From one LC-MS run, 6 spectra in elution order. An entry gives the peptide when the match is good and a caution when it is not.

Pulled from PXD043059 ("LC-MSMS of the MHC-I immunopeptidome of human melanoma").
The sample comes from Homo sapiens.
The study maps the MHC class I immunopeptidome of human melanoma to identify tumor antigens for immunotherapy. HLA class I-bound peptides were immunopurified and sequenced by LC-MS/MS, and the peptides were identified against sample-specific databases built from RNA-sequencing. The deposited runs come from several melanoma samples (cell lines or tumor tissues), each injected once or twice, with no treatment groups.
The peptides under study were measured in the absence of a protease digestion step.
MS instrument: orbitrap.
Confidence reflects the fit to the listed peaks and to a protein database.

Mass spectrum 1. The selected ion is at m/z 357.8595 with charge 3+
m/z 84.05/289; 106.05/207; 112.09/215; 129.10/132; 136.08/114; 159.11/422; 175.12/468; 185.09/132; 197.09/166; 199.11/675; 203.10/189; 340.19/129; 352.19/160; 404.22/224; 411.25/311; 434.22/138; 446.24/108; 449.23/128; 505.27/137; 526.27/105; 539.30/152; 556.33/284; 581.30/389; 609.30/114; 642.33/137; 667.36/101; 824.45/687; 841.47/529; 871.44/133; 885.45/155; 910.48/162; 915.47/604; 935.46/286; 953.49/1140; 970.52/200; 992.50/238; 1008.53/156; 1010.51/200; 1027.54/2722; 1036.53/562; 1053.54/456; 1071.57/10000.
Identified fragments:
84.05,Imm-E-H2O
112.09,Imm-R-NH3
175.12,y1+
203.10,a2+
352.19,parent-NH3+++
411.25,y3-NH3+
449.23,b7++
539.30,y4-NH3+
556.33,y4+
667.36,y5-H2O+
824.45,y6-NH3+
841.47,y6+
953.49,y7-NH3+
970.52,y7+
1071.57,parent+
Match: TEREQPRR, probability 0.80; alternatively another sequence or form, probability 0.20

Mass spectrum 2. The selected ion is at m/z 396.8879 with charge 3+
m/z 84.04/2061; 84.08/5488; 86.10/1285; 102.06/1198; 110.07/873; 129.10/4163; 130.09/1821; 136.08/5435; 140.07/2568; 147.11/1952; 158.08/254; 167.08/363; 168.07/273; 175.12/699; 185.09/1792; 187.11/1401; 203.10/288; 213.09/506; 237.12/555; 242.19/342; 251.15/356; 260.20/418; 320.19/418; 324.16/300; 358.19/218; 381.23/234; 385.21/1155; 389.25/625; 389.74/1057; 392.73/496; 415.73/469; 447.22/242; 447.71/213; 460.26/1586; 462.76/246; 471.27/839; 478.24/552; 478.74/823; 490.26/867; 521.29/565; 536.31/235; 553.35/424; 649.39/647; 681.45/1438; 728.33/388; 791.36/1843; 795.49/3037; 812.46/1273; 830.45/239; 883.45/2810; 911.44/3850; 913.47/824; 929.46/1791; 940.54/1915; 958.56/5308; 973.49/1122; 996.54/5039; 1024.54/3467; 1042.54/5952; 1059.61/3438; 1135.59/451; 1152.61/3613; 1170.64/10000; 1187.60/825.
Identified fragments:
84.04,Imm-E-H2O
84.08,Imm-K-NH3
86.10,Imm-L/I
102.06,a1+
129.10,y1-H2O+
130.09,y1-NH3+
147.11,y1+
203.10,a2+
213.09,b2-H2O+
242.19,y2-H2O+
260.20,y2+
320.19,y8+++
415.73,y7++
471.27,y8-NH3++
812.46,y7-H2O+
830.45,y7+
911.44,b8-H2O+
929.46,b8+
958.56,y8+
1024.54,b9-H2O+
1042.54,b9+
1059.61,y9+
Match: (ac)-STKKSPEELK, probability 0.60; alternatively another sequence or form, probability 0.40

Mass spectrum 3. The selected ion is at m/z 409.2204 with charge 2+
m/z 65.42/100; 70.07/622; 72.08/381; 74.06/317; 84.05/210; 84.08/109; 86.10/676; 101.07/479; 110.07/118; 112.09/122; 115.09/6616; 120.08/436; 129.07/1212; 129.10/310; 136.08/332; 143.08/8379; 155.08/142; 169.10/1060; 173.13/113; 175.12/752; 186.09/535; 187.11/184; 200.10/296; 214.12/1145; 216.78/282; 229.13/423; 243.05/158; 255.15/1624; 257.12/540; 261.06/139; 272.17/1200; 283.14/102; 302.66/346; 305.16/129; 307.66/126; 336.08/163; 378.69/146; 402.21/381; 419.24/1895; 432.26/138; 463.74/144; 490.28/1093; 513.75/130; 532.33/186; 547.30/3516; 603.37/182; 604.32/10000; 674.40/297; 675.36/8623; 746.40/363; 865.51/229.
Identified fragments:
70.07,Imm-P
101.07,internal-AG-CO
112.09,Imm-R-NH3
115.09,a2+
120.08,Imm-F
129.07,internal-AG
143.08,b2+
175.12,y1+
186.09,internal-AGG
200.10,internal-AAG
214.12,b3+
255.15,y2-NH3+
257.12,internal-AAGG
272.17,y2+
302.66,y6++
402.21,y3-NH3+
419.24,y3+
490.28,y4+
547.30,y5+
604.32,y6+
675.36,y7+
746.40,y8+
Match: AAAGGAFPR, probability 0.99
Mass error: +2.5 ppm
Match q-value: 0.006
Source protein: Sortilin (SORT1, Q99523)

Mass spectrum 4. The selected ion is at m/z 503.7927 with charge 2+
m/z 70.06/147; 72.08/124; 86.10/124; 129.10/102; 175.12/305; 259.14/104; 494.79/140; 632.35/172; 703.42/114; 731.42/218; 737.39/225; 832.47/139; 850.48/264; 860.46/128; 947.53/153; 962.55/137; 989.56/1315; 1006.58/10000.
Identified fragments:
72.08,Imm-V
86.10,Imm-L/I
175.12,y1+
259.14,y2-NH3+
494.79,parent-H2O++
632.35,b6+
703.42,a7+
731.42,b7+
737.39,y7+
832.47,b8+
850.48,y8+
1006.58,parent+
Match: RIFSGAVTR, probability 0.90
Mass error: -1.1 ppm
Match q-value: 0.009

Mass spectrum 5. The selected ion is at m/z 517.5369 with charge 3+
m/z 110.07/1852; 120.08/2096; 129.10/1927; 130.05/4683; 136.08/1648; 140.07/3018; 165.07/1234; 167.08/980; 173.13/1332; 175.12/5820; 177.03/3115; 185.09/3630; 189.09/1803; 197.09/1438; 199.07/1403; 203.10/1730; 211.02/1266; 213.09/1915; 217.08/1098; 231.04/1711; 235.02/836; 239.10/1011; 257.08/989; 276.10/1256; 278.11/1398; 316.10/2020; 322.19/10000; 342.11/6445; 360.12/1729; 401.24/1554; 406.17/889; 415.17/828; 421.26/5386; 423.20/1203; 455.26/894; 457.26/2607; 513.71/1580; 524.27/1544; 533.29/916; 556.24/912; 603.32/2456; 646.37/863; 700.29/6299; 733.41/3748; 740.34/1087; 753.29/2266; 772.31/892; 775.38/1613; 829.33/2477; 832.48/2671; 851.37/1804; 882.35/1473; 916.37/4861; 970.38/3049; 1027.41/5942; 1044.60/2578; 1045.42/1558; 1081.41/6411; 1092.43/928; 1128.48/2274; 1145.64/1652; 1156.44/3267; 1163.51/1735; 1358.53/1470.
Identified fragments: no ion series assigned
Match: not identified

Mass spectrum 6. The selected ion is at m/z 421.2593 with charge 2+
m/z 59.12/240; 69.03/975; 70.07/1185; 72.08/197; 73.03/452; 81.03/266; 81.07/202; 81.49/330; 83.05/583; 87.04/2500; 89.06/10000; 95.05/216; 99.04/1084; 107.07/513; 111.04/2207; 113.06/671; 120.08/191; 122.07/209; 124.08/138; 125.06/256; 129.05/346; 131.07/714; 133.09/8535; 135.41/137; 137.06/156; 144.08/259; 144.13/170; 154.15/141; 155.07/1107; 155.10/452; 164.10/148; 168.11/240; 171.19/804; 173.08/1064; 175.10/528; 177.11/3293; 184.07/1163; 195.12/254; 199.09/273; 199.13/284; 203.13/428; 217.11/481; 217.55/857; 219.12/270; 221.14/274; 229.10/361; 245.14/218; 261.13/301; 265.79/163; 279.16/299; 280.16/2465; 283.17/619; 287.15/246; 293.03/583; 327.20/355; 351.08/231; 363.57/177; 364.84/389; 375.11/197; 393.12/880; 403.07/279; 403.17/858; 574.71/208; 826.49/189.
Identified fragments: no ion series assigned
Match: none found